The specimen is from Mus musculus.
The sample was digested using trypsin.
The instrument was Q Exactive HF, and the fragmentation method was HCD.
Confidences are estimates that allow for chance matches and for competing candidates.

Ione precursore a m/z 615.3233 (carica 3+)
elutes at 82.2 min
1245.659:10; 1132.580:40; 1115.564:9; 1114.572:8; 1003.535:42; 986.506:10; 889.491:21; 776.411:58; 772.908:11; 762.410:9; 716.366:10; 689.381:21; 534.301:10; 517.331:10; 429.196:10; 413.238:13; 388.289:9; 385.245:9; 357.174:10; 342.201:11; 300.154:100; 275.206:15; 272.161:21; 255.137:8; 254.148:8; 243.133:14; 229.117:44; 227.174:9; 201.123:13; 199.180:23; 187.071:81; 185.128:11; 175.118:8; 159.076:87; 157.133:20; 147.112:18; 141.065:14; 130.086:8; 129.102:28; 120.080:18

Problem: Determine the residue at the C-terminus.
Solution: Lysine (K).

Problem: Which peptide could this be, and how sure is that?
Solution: {"DAILDALENLSGDELKK": "99%"}

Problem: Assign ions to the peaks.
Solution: 129.102 (y1-H2O); 130.086 (y1-NH3); 147.112 (y1); 157.133 (internal AI-CO); 159.076 (a2); 185.128 (internal AI); 187.071 (b2); 199.180 (internal IL-CO); 201.123 (internal LS); 227.174 (internal IL); 229.117 (internal LD); 243.133 (internal LE); 272.161 (a3); 275.206 (y2); 300.154 (b3); 342.201 (internal ILD); 357.174 (internal LEN); 385.245 (a4); 388.289 (y3); 413.238 (b4); 429.196 (internal DALE); 517.331 (y4); 689.381 (y6); 716.366 (y13^2); 772.908 (y14^2); 776.411 (y7); 889.491 (y8); 986.506 (y9-NH3); 1003.535 (y9); 1114.572 (y10-H2O); 1132.580 (y10); 1245.659 (y11)

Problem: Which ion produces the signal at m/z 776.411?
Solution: The m/z 776.411 peak is y7, meaning the last 7 residues (SGDELKK), charge 1+.

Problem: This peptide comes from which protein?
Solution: Apoptosis-associated speck-like protein containing a CARD (Pycard, Q9EPB4), residues 6 to 22.

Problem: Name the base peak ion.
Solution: m/z 300.154 is assigned as b3, that is, the first 3 residues (DAI), charge 1+.